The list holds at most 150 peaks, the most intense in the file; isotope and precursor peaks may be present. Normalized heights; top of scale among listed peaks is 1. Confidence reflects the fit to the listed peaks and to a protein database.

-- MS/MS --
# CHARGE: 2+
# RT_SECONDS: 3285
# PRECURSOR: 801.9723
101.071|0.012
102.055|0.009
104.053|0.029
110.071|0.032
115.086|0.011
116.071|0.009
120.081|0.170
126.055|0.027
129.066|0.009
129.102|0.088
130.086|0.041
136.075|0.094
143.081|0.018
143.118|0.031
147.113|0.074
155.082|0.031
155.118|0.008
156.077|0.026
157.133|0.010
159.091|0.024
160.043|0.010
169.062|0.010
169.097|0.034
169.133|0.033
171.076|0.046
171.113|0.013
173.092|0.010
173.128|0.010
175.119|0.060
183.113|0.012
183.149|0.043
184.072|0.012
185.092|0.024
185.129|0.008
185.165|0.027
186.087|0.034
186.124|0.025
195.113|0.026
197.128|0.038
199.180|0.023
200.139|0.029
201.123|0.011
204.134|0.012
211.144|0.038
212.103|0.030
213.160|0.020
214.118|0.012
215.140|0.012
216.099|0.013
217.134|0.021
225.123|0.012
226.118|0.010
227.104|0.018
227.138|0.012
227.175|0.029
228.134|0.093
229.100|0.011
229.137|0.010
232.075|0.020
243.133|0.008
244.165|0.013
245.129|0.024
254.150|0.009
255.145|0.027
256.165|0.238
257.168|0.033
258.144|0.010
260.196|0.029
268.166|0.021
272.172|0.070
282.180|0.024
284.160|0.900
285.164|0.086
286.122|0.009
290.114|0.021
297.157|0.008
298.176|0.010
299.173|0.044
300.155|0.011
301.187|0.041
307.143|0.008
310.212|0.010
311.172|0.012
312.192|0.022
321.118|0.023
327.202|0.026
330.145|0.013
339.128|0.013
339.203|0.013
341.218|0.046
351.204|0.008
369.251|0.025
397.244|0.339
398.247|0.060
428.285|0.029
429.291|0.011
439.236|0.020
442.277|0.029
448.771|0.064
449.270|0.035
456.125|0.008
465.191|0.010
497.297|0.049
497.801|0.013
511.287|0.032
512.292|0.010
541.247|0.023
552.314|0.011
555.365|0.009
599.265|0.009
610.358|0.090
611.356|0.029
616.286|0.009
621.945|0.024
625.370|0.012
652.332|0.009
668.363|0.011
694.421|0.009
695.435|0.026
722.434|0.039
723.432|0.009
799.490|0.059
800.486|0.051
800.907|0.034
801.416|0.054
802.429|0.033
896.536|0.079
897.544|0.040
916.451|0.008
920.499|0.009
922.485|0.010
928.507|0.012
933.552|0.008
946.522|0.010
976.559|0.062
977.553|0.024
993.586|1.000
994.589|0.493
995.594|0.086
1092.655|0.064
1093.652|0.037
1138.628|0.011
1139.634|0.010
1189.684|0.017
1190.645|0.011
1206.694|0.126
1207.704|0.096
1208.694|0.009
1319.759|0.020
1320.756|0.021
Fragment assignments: immonium F = 120.081, a2 = 143.081, internal LG-28 = 143.118, internal AL-28 = 157.133, internal VP-28 = 169.133, b2 = 171.076, internal LG = 171.113, y1 = 175.119, internal LP-28 = 183.149, internal AL = 185.129, internal NV-28 = 186.124, internal PP = 195.113, internal VP = 197.128, internal LI-28 = 199.180, internal IN-28 = 200.139, internal LP = 211.144, internal NV = 214.118, internal PF-28 = 217.134, internal LI = 227.175, internal IN = 228.134, internal IN 13C = 229.137, internal PF = 245.129, y2-17 = 255.145, a3 = 256.165, a3 13C = 257.168, internal GLP = 268.166, y2 = 272.172, b3 = 284.160, b3 13C = 285.164, internal NVP = 311.172, internal INV = 327.202, internal LIN = 341.218, a4 = 369.251, b4 = 397.244, b4 13C = 398.247, internal PPPF = 439.236, y4 = 442.277, y8^2+ = 448.771, y8^2+ 13C = 449.270, y9^2+ = 497.297, y9^2+ 13C = 497.801, b5 = 511.287, b5 13C = 512.292, internal PPPFL = 552.314, y5 = 555.365, b6 = 610.358, b6 13C = 611.356, internal PPFLGL = 625.370, y8 = 896.536, y8 13C = 897.544, y9-17 = 976.559, y9 = 993.586, y9 13C = 994.589, y9 13C2 = 995.594, y10 = 1092.655, y10 13C = 1093.652, y11 = 1206.694, y11 13C = 1207.704
Candidates, best first:
* (+42.01)-GALINVPPPFLGLPR (firm)
Theoretical neutral mass: 1601.9293 Da; Error: +0.4 ppm; Matched intensity: 73%; Protein: Valine--tRNA ligase (VARS1, P26640); Protein positions: 619-633; Taxon: Homo sapiens; Precursor neutral mass: 1601.930 Da; Order not fixed by the main ion series: G1-A2, P8-F10, G12-L13

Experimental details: The specimen is from Homo sapiens. Recorded for this sample: run type: fraction series; material: post-mortem brain tissue; clinical group: dementia; fraction: ERLIC fraction 04. The digest was prepared with trypsin. Method used for fragmentation: HCD.